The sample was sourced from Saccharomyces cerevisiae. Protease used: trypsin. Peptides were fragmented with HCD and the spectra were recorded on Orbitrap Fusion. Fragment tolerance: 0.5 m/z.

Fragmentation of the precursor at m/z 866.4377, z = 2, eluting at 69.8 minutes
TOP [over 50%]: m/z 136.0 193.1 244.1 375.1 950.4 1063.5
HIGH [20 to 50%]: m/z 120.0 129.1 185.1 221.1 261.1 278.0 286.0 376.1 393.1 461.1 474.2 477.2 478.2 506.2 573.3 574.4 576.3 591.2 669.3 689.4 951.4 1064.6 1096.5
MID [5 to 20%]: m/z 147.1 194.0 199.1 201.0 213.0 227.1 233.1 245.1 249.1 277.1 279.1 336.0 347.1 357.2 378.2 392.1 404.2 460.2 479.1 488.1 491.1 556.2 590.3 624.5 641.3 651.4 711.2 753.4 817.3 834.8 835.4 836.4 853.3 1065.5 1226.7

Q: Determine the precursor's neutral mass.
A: The calculation (m/z − 1.00728) × 2 returns 1730.861 Da.

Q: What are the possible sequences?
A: GYGDLYIDYVVVMPK [0.99]

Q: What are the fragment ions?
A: y1 147.1, y2 244.1, y3 375.1, y4 474.2, y5 573.3, y7 835.4, y8 950.4, y9 1063.5, y10 1226.7, b2 221.1, b3 278.0, b4 393.1, b5 506.2, b6 669.3, y1-H2O 129.1, y2-NH3 227.1, y3-H2O 357.2, b5-H2O 488.1, a2 193.1, a5 478.2, a6 641.3, imm(Y) 136.0, y8+i 951.4, y9+i 1064.6

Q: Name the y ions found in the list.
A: y1, y2, y3, y4, y5, y7, y8, y9 and y10.

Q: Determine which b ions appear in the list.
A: b2, b3, b4, b5 and b6.

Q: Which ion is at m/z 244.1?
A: The signal at m/z 244.1 corresponds to y2, namely the last 2 residues (PK), charge 1+.